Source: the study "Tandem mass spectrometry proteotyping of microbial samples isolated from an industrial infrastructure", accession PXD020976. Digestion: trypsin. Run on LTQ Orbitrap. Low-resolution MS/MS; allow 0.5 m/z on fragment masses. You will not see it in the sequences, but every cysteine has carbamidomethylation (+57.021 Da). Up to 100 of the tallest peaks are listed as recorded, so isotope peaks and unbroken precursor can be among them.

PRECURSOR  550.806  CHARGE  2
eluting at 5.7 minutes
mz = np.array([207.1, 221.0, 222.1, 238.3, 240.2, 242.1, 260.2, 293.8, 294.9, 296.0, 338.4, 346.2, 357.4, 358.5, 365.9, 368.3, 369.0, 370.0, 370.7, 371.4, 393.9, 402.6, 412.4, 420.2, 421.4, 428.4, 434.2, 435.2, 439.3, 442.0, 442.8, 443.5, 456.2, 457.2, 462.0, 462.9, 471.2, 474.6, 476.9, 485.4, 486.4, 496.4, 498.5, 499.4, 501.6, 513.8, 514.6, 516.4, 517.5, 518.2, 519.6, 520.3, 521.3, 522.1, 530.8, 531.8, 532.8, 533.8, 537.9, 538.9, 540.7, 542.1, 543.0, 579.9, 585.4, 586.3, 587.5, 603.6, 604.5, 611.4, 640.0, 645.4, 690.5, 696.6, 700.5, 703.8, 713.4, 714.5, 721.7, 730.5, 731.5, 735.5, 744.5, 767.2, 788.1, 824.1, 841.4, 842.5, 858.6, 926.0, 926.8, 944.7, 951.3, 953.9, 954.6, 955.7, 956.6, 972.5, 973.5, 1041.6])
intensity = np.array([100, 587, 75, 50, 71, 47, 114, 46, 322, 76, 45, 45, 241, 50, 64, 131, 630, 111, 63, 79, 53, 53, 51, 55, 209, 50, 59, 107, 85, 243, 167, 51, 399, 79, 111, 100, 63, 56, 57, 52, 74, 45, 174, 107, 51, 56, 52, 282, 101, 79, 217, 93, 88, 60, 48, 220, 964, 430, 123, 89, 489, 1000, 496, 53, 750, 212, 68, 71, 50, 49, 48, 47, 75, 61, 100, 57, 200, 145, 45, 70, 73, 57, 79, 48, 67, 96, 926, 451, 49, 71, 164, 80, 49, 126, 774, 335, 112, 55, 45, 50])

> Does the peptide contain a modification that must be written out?
None to report.

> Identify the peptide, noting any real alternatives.
RAEVEQQIK
Assignment confidence: 99%

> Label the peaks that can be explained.
260.2 y2 | 357.4 b3 | 358.5 b3 isotope | 371.4 y3-17 | 421.4 b7^2 | 439.3 b4-17 | 456.2 b4 | 457.2 b4 isotope | 516.4 y4 | 517.5 y4 isotope | 542.1 prec-18^2 | 585.4 b5 | 586.3 b5 isotope | 645.4 y5 | 713.4 b6 | 744.5 y6 | 841.4 b7 | 842.5 b7 isotope | 944.7 y8 | 954.6 b8 | 955.7 b8 isotope

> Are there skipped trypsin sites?
Cleavage did not occur after R1; the total is 1.

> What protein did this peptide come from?
Eukaryotic translation initiation factor 3 subunit A (TIF32, A0A162K5T7, Akanthomyces lecanii), residues 670 to 678.